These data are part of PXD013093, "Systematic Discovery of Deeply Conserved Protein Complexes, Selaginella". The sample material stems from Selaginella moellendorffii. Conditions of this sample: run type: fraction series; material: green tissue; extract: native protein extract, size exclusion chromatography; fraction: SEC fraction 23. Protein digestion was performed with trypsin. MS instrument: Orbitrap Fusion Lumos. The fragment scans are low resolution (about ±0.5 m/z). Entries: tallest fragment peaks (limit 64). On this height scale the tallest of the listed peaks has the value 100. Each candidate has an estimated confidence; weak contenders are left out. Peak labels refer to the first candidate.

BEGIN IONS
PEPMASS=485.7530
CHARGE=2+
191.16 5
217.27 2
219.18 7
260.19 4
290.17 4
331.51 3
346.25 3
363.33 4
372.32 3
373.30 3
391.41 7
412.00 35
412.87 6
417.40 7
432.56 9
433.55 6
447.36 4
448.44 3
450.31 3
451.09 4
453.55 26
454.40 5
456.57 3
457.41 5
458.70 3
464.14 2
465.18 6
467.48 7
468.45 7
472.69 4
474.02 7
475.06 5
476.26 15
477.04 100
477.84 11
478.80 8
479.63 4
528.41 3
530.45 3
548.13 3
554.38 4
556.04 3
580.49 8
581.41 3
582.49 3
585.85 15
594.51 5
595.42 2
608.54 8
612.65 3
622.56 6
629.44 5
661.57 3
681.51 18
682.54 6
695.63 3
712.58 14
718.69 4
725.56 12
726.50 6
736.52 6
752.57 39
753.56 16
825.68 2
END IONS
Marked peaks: y4 at 417.40 | y5 at 580.49 | y6 at 681.51 | y7 at 752.57 | b2 at 219.18 | b4 at 391.41 | b5 at 554.38 | b7-NH3 at 736.52 | a7 at 725.56 | parent-H2O 2+ at 477.04 | y5 iso1 at 581.41 | y6 iso1 at 682.54
Sequences that fit: {"AFATYAQAK": "99%"}
Modifications: none; Elemental formula: C45H67N11O13; Theoretical neutral mass: 969.4920 Da; Precursor error: -0.5 ppm; Bonds covered: 4 of 8; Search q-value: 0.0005; Source protein: Alpha-1,4 glucan phosphorylase (SELMODRAFT_164611, D8QTF4); Residues: 608-616; Precursor neutral mass: 969.491 Da; Order taken from the database: A1-F2, A6-K9